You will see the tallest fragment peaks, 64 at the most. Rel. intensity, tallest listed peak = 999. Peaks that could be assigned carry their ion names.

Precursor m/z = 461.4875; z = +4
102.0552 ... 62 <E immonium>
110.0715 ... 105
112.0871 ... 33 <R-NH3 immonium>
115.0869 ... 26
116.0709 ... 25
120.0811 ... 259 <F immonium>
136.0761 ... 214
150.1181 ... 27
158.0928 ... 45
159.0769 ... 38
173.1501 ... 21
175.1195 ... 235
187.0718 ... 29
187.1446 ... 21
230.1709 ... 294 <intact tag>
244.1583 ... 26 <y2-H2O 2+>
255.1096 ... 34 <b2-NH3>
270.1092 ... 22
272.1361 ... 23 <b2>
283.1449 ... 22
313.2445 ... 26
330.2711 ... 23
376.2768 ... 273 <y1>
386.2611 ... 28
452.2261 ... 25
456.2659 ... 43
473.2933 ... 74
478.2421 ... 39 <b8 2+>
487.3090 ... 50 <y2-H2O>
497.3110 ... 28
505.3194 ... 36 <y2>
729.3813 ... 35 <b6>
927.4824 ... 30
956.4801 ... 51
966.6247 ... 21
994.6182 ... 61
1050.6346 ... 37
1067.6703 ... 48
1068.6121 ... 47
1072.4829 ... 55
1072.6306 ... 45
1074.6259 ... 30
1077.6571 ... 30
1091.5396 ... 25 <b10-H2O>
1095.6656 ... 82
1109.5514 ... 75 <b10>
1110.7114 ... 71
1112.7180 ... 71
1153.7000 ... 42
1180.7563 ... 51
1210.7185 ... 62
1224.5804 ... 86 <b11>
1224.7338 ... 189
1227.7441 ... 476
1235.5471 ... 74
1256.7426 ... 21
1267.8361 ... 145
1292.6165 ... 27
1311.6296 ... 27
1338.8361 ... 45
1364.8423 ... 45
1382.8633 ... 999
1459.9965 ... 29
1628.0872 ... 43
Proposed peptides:
- DRGPFRPEPGDGGEK[TMT6plex] (near certain)
Modifications: a TMT 6/10/11-plex tag on K15; Explained intensity: 25%; Bond coverage: 7 of 14; From protein: YLP motif-containing protein 1 (YLPM1, P49750); Location: 1165-1179; Measured neutral mass: 1841.921 Da; Stretches of unproven order: D1-R2, G3-R6, P7-E8, P9-G10

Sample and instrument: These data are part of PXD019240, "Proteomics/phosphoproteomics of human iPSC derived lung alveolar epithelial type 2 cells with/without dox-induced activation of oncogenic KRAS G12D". Species of origin: Homo sapiens. Conditions of this sample: strain: iPSC line with NKX2-1 GFP and SFTPC tdTomato reporters; material: iPSC-derived alveolar epithelial type 2 cells; genotype: doxycycline-inducible KRAS G12D in AAVS1; extract: whole proteome; tmt mix: doxycycline vs vehicle. The proteins underwent trypsin digestion. The experiment used Q Exactive HF-X as its mass spectrometer. Fragment m/z values are singly charged equivalents where a charge could be assigned, and as recorded otherwise.